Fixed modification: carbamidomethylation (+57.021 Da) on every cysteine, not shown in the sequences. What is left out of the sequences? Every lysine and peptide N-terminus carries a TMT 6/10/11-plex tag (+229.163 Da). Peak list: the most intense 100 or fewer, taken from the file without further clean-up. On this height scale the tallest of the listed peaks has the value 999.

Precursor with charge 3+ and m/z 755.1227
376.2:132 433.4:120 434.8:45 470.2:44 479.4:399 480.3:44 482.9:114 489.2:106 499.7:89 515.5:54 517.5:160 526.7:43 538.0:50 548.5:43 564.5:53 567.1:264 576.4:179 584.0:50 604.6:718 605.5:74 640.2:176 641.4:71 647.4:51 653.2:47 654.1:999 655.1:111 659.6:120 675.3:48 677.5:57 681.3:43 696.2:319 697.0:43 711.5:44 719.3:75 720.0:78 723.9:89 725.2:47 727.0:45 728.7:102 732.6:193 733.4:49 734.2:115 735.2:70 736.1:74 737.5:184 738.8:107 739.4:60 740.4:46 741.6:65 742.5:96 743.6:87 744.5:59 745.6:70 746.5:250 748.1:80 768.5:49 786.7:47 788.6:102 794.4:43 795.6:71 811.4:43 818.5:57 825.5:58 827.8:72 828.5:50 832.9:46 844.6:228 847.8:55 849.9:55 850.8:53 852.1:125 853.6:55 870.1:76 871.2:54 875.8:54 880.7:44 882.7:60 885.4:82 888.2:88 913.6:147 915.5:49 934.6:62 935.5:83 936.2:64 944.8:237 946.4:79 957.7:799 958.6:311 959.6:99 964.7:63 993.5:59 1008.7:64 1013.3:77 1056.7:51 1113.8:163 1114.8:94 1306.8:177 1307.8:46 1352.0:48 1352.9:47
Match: HSVLGAAVSVGVPQGVSLK (prob. 99%)
Error: -0.1 ppm
Bonds covered: 9 of 18
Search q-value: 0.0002
Taxon: Homo sapiens
Measured neutral mass: 2262.346 Da
Peaks accounted for:
| m/z | ion |
|---|---|
| 376.2 | y1 |
| 433.4 | b7++ |
| 479.4 | y7++ |
| 482.9 | b8++ |
| 517.5 | b9-H2O++ |
| 567.1 | b10-H2O++ |
| 576.4 | y3 |
| 604.6 | b11++ |
| 654.1 | b12++ |
| 732.6 | y5 |
| 844.6 | b16++ |
| 888.2 | b17++ |
| 944.8 | b18++ |
| 957.7 | y7 |
| 958.6 | y7 13C |
| 964.7 | b8 |
| 1056.7 | y8 |
| 1113.8 | y9 |
| 1114.8 | y9 13C |
| 1306.8 | b12 |
| 1307.8 | b12 13C |

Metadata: Organism: Homo sapiens. The sample was digested using trypsin. The instrument was Orbitrap Fusion, and the fragmentation method was CID. MS2 resolution: low (0.5 m/z tolerance).